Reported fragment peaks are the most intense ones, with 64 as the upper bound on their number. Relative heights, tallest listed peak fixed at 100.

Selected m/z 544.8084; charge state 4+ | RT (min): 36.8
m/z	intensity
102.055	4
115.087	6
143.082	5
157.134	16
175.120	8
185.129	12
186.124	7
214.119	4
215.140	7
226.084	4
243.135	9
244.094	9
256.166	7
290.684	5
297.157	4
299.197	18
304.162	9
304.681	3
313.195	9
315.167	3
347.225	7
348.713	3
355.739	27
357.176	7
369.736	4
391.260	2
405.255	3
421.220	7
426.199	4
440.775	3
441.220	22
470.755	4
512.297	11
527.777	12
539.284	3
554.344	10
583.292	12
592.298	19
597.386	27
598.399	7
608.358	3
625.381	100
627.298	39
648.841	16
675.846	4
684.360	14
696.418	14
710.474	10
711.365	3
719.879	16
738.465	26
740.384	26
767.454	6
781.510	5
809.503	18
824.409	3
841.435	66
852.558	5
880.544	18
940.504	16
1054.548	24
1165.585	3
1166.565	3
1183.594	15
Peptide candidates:
#1 ILRGNALAALENVTLWHER, probability 0.75
#2 something unlisted, probability 0.25
Marked peaks: 102.055 -> imm. E, 115.087 -> int(AA-CO), 143.082 -> int(AA), 157.134 -> int(AL-CO), 175.120 -> y1, 185.129 -> int(AL), 186.124 -> int(NV-CO), 214.119 -> int(NV), 215.140 -> int(TL), 226.084 -> int(EN-H2O), 243.135 -> int(LE), 244.094 -> int(EN), 256.166 -> int(ALA), 297.157 -> int(NVT-H2O), 304.162 -> y2, 304.681 -> b6-NH3²⁺, 313.195 -> b6²⁺, 315.167 -> int(NVT), 357.176 -> int(LEN), 369.736 -> b7²⁺, 405.255 -> b8²⁺, 421.220 -> y6²⁺, 440.775 -> b9²⁺, 441.220 -> y3, 470.755 -> y7²⁺, 527.777 -> y8²⁺, 554.344 -> b5, 583.292 -> y9-H2O²⁺, 592.298 -> y9²⁺, 597.386 -> a6, 608.358 -> b6-NH3, 625.381 -> b6, 627.298 -> y4, 648.841 -> y10²⁺, 675.846 -> y11-NH3²⁺, 684.360 -> y11²⁺, 710.474 -> a7, 711.365 -> y12-NH3²⁺, 719.879 -> y12²⁺, 738.465 -> b7, 740.384 -> y5, 781.510 -> a8, 809.503 -> b8, 824.409 -> y6-NH3, 841.435 -> y6, 880.544 -> b9, 940.504 -> y7, 1054.548 -> y8, 1165.585 -> y9-H2O, 1166.565 -> y9-NH3, 1183.594 -> y9

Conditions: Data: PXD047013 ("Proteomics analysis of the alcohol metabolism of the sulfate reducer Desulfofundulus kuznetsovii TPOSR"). Material from Desulfofundulus sp. TPOSR was analysed. The sample: strain: TPOSR (DSM 110707); genome: GCF_011393055.1; material: cells; treatment: lactate (20 mM) as electron donor; time: mid-exponential phase. The protease used was trypsin. Tandem mass spectra were obtained on Orbitrap Exploris 480 by means of HCD fragmentation.